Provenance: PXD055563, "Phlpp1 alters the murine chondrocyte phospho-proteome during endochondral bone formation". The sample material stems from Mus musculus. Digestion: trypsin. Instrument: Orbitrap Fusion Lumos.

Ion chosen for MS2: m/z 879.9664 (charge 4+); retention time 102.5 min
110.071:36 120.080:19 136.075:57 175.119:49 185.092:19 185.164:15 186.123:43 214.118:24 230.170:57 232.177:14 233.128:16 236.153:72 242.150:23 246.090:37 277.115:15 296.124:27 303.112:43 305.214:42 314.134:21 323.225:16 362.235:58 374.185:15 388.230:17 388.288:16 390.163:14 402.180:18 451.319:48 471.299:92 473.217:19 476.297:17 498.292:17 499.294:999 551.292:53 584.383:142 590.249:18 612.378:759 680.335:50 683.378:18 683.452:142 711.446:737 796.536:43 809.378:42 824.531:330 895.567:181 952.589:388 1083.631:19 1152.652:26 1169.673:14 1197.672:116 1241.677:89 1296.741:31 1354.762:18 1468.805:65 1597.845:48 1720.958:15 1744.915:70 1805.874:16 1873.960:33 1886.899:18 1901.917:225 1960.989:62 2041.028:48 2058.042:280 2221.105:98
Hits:
#1 [TMTpro]-GHIVLAGMNVYPSEFENIK[TMTpro]EEYNVR - almost certain
Chemical formula: C146[13C]14H248N36[15N]4O46S; Calculated monoisotopic mass: 3515.8368 Da; Intensity explained: 89%; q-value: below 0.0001; Taxon: Mus musculus; Precursor neutral mass: 3515.836 Da; Order not shown by the fragments: N23-V24
Fragment annotation: imm. H (110.071); imm. F (120.080); imm. Y (136.075); y1 (175.119); internal PS (185.092); internal NV-28 (186.123); internal NV (214.118); internal LAG (242.150); internal MN (246.090); internal PSE-18 (296.124); internal GMN (303.112); intact tag (305.214); internal PSE (314.134); b1 (362.235); y3 (388.230); internal GMNV (402.180); a2 (471.299); b2 (499.294); y4 (551.292); a3 (584.383); internal PSEFE (590.249); b3 (612.378); y5 (680.335); a4 (683.452); b4 (711.446); a5 (796.536); y6 (809.378); b5 (824.531); b6 (895.567); b7 (952.589); b8 (1083.631); a9 (1169.673); b9 (1197.672); y7 (1241.677); b10 (1296.741); y8 (1354.762); y9 (1468.805); y10 (1597.845); y11 (1744.915); y12 (1873.960); y13 (1960.989); y14-17 (2041.028); y14 (2058.042); y15 (2221.105)